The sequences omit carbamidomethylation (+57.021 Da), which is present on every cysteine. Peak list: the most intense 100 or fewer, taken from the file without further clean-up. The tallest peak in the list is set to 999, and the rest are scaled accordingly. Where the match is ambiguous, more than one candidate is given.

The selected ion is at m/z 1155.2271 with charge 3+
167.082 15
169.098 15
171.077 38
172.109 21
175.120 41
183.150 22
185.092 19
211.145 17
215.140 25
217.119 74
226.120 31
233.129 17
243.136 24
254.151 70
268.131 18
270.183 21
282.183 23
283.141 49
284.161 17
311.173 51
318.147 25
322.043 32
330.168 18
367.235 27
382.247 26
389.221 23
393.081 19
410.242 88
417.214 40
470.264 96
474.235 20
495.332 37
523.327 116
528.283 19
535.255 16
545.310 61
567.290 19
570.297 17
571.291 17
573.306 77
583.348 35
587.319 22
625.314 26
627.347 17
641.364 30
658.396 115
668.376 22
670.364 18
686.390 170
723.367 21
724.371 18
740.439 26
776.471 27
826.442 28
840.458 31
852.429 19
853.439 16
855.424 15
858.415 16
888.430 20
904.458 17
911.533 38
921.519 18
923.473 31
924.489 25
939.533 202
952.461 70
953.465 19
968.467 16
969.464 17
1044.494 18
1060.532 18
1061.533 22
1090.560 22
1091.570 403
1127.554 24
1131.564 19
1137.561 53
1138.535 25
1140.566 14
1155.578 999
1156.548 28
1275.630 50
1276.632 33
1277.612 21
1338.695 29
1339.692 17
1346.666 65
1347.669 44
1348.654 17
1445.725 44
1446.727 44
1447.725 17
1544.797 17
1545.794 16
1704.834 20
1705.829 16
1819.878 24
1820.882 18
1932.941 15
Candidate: IESSSPSVTEGQTLDLNCVVAGSAHAQVTWYR isolated at M+1
Confidence in the match: 50%
Close rivals: IESSSPSVTEGQTLDLN[Deamidated]CVVAGSAHAQVTWYR (prob. 30%); another sequence or form (prob. 20%)
A deamidated peptide is hard to tell from a heavier isotope of the unmodified one.
Marked peaks under the best match:
y1	175.120
a2	215.140
b2	243.136
b3	330.168
y4	625.314
y13++	723.367
y6	852.429
y6 isotope	853.439
b9	888.430
y7	923.473
y8	1060.532
y8 isotope	1061.533
y9	1131.564
y11	1275.630
y11 isotope	1276.632
y12	1346.666
y12 isotope	1347.669
y13	1445.725
y13 isotope	1446.727
y13 2nd isotope	1447.725
y14	1544.797
y14 isotope	1545.794
y15	1704.834
y15 isotope	1705.829

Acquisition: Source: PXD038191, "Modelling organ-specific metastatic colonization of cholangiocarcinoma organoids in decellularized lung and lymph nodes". The specimen is from Homo sapiens. Recorded for this sample: material: decellularized lung tissue. Peptides were produced with trypsin as the protease. Setup: Orbitrap Fusion Lumos, HCD.